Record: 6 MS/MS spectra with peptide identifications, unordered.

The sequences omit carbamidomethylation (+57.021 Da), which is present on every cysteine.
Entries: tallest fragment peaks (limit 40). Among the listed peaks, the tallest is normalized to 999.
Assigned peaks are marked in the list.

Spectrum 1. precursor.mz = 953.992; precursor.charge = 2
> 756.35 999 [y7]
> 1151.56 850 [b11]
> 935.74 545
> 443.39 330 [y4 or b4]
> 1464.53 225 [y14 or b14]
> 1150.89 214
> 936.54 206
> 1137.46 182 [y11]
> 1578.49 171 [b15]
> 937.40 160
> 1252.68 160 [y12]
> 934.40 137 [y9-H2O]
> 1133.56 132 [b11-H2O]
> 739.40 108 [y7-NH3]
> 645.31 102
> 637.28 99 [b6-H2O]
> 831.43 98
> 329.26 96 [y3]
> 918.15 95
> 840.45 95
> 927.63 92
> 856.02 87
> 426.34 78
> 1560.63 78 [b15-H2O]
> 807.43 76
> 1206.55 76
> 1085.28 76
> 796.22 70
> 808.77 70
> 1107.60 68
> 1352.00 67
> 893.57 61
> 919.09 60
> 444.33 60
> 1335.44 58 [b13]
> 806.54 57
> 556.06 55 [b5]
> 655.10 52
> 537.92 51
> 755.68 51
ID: SIIEIVDGQPVPSENPGR, 90%
Theoretical neutral mass: 1905.9796 Da; Share of listed intensity explained: 58%; Backbone bonds with an ion: 6 of 17; Order taken from the database: S1-I5, G8-V11, P12-S13, E14-N15, P16-R18

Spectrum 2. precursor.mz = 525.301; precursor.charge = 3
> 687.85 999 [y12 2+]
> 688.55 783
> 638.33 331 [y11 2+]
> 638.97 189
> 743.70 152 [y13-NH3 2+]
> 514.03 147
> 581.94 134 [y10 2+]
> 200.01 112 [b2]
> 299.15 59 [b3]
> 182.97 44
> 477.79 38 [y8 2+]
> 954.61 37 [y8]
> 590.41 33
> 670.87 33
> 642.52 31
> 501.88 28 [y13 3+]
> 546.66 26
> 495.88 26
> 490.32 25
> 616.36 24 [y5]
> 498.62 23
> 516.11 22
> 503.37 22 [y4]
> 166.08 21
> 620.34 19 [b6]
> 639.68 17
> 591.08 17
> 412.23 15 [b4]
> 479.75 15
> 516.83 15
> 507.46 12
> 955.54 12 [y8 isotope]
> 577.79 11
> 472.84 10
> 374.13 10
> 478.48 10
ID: AQVIAHPQIIEAQR, 99%
Theoretical neutral mass: 1572.8736 Da; Share of listed intensity explained: 57%; Backbone bonds with an ion: 7 of 13; Order taken from the database: A5-H6, P7-I9, E11-R14

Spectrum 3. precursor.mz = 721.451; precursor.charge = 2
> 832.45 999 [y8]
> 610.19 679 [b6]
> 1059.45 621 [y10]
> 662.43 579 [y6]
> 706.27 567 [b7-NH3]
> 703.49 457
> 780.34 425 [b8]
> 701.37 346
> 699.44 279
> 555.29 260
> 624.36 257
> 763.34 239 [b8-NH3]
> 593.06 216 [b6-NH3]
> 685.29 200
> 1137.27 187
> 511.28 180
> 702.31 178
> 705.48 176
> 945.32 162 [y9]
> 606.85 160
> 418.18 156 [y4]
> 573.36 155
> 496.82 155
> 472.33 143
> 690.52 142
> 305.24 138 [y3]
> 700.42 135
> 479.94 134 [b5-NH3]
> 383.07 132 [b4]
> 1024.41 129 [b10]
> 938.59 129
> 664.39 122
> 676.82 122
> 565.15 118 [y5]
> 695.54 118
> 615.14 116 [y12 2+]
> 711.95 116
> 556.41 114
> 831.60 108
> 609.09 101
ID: VLAVNLIGPFLGTK, 99%
Theoretical neutral mass: 1440.8704 Da; Share of listed intensity explained: 56%; Backbone bonds with an ion: 8 of 13; Order taken from the database: V1-L2, A3-V4, I7-G8, G12-K14

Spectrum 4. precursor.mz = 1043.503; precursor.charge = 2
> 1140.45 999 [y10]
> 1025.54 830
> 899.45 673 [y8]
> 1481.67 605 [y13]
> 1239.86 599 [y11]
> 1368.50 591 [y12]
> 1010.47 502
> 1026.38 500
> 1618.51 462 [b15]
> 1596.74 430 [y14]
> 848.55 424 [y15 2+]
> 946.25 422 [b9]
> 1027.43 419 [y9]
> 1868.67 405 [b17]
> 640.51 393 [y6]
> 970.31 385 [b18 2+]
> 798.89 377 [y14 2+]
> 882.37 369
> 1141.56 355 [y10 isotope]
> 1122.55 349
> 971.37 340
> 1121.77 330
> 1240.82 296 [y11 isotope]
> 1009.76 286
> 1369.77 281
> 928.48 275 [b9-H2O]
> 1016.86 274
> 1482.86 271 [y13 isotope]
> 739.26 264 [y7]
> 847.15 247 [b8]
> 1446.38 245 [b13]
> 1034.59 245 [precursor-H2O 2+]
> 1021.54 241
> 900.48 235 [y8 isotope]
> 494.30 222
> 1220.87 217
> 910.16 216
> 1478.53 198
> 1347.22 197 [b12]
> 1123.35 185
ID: SSTDVDLEVLQCVGDHLAK, 99%
Theoretical neutral mass: 2085.0048 Da; Share of listed intensity explained: 65%; Backbone bonds with an ion: 13 of 18; Order taken from the database: S1-D4, G14-D15, H16-L17

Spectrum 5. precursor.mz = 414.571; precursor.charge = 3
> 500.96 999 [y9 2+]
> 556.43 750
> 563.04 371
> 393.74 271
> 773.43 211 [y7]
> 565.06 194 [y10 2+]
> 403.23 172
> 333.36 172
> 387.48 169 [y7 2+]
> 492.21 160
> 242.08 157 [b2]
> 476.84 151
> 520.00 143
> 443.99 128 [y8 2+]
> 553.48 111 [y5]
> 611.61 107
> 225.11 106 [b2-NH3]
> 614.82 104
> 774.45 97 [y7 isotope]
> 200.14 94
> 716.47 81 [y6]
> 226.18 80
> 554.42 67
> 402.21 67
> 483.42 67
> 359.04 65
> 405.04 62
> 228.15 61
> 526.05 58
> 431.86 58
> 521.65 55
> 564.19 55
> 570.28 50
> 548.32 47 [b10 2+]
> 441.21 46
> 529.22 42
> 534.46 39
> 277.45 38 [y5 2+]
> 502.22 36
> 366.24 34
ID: LQNLGYGHVLK, 99%
Theoretical neutral mass: 1240.6928 Da; Share of listed intensity explained: 40%; Backbone bonds with an ion: 7 of 10; Order taken from the database: G7-L10

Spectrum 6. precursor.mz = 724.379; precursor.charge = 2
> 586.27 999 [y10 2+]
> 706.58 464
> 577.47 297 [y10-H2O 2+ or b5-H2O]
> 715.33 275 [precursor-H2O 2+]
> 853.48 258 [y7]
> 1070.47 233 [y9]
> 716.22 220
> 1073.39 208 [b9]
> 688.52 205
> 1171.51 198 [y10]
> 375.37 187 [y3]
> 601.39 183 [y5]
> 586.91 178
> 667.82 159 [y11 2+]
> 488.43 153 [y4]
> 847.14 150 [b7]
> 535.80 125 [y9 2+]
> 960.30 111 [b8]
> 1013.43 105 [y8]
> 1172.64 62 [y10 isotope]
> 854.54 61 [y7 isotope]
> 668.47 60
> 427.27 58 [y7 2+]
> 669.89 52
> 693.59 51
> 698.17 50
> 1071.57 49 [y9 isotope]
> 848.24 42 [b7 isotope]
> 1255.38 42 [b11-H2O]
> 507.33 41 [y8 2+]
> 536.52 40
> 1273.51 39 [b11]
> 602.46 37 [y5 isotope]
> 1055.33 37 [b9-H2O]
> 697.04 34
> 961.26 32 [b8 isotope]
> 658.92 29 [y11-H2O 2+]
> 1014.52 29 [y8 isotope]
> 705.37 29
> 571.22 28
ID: LYTGCHDIISLR, 99%
Theoretical neutral mass: 1446.7289 Da; Share of listed intensity explained: 75%; Backbone bonds with an ion: 9 of 11; Order taken from the database: H6-D7, S10-L11

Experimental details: Species: Oryza sativa. The digestion used trypsin. Acquisition instrument: LTQ Orbitrap. The fragment scans are low resolution (about ±0.5 m/z).